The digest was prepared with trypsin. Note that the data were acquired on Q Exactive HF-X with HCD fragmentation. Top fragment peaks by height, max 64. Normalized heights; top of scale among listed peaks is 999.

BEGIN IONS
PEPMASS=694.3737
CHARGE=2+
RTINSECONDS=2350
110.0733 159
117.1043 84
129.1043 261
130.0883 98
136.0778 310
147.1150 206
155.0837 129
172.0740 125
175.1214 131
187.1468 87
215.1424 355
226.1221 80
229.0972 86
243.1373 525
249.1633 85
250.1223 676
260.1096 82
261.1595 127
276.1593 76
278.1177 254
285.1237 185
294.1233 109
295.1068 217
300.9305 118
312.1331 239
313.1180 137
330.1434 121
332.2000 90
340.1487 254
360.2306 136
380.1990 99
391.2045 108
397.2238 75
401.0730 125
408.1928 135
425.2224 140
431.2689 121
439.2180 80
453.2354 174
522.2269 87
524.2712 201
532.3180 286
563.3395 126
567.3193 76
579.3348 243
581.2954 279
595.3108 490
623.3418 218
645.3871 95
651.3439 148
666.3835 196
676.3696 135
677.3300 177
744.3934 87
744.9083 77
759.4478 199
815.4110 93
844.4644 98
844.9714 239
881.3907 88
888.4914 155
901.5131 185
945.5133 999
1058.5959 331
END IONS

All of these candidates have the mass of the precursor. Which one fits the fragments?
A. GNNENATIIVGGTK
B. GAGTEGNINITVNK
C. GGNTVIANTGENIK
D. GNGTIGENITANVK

Answer: D
Tally of matched b and y ions: 2 for A, 3 for B, 4 for C and 11 for D.

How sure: 0.99
Fragment assignments:
147.1150 y1
360.2306 y3
431.2689 y4
532.3180 y5
759.4478 y7
888.4914 y8
945.5133 y9
1058.5959 y10
172.0740 b2
229.0972 b3
330.1434 b4
129.1043 y1-H2O
130.0883 y1-NH3
312.1331 b4-H2O
313.1180 b4-NH3
425.2224 b5-H2O